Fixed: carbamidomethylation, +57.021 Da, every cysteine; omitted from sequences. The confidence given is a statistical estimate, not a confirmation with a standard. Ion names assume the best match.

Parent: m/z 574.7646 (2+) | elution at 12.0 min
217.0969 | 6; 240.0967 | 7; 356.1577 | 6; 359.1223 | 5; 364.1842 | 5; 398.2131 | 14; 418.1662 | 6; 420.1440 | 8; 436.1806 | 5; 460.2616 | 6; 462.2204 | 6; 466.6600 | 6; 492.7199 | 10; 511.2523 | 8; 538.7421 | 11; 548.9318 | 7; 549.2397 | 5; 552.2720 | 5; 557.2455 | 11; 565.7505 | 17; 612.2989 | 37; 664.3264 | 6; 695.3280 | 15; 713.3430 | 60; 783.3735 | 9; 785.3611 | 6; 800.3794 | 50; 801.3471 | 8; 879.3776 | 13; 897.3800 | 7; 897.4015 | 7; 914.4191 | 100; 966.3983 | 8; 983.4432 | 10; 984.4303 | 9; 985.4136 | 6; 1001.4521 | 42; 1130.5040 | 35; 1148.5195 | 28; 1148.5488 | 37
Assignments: 511.2523 (y4), 612.2989 (y5 +T), 713.3430 (y6 +T), 800.3794 (y7 +S), 914.4191 (y8 +N), 1001.4521 (y9 +S), 436.1806 (b4), 695.3280 (y6-H2O), 897.4015 (y8-NH3), 983.4432 (y9-H2O), 984.4303 (y9-NH3), 492.7199 (y9-NH3²⁺), 217.0969 (b2-H2O), 418.1662 (b4-H2O), 565.7505 (precursor-H2O²⁺), 1148.5195 (precursor)
Rank 1: FSNSTTNSYK - near certain, 99%
Formula: C49H73N13O19; Calculated monoisotopic mass: 1147.5146 Da; Precursor mass error: +0.1 ppm; Backbone bonds with an ion: 6 of 9; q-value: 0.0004; Stretches of unproven order: N7-K10

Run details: The specimen is from Caulobacter vibrioides NA1000. Conditions of this sample: strain: NA1000; medium: PYE. Digestion: trypsin. Acquired on timsTOF Pro.